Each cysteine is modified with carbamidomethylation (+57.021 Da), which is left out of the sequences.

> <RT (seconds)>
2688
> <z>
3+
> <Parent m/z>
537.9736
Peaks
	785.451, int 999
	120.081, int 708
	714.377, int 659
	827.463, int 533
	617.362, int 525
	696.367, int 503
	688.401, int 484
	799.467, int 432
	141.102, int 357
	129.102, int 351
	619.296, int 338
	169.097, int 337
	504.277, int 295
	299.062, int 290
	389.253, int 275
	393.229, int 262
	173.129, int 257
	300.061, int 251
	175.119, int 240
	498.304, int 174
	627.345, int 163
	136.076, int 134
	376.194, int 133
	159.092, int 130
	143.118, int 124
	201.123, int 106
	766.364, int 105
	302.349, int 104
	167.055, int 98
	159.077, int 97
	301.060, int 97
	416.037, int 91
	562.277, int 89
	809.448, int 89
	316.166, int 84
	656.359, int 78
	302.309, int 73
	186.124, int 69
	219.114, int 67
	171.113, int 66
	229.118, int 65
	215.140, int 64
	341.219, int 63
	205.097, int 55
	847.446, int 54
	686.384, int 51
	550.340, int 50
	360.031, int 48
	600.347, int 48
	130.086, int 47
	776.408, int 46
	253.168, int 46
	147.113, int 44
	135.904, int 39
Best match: LRLDESLPALDTLR (0.99)
Modifications: none
Monoisotopic mass: 1610.8992 Da
Precursor mass error: -0.1 ppm
Matched intensity: 64%
Order not shown by the fragments: L1-D4, T12-L13
Ion assignments: 141.102 PA-CO internal; 169.097 PA internal; 173.129 SL-CO internal; 175.119 y1; 186.124 y3-H2O++; 201.123 SL internal; 215.140 TL internal; 229.118 LD internal; 253.168 b2-NH3; 389.253 y3; 393.229 y7++; 498.304 b4; 504.277 y4; 617.362 y5; 627.345 b5; 686.384 a6; 688.401 y6; 696.367 b6-H2O; 714.377 b6; 785.451 y7; 799.467 a7; 809.448 b7-H2O; 827.463 b7
Probably mixed in: GKPAFAFGAFGWSNR, charge 3, m/z 538.27; its peaks: 376.194 y3; 562.277 y4; 619.296 y5; 766.364 y6; 776.408 b8; 847.446 b9

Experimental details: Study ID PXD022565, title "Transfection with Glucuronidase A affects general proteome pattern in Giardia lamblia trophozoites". Taxon: Giardia duodenalis assemblage B. Sample details: strain: WBC6; material: trophozoites; genotype: wild type (untransfected); medium: modified TYI-S-33. Proteins were subjected to digestion with trypsin. MS2 spectra: HCD, acquired on Q Exactive HF.